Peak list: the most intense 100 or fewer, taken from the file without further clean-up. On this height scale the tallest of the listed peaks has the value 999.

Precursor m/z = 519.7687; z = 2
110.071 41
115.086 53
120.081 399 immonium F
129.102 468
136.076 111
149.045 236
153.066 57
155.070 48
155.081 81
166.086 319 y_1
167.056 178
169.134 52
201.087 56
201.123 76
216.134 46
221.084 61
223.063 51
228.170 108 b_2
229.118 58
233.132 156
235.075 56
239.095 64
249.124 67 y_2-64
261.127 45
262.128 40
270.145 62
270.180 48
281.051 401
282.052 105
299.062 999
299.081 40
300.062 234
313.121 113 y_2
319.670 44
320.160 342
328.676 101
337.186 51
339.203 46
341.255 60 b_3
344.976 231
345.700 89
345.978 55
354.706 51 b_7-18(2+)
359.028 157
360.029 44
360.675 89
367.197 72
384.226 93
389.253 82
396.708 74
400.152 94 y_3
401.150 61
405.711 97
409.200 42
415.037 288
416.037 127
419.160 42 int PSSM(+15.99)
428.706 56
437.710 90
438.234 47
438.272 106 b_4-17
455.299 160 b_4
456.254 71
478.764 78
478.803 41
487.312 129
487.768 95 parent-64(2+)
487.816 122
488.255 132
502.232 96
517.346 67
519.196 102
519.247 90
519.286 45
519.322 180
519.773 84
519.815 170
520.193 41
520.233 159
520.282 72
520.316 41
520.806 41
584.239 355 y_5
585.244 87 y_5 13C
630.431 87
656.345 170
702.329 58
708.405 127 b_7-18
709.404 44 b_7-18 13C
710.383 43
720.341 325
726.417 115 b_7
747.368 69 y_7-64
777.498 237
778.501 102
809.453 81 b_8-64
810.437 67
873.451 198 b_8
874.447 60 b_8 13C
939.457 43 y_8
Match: VKINPSSM(+15.99)F, 0.99
Formula: C46H75N11O14S
Theoretical neutral mass: 1037.5216 Da
Mass error: +1.2 ppm
Backbone bonds with an ion: 7 of 8
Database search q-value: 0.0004
Order not fixed by the main ion series: P5-S6

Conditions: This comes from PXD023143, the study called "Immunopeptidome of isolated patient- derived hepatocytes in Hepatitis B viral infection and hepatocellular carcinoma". The sample was prepared from Homo sapiens. The sample: extract: HLA-I bound peptides (immunoprecipitation). Enzyme: none (no digestion step). How were the spectra acquired? On Orbitrap Fusion Lumos, using HCD.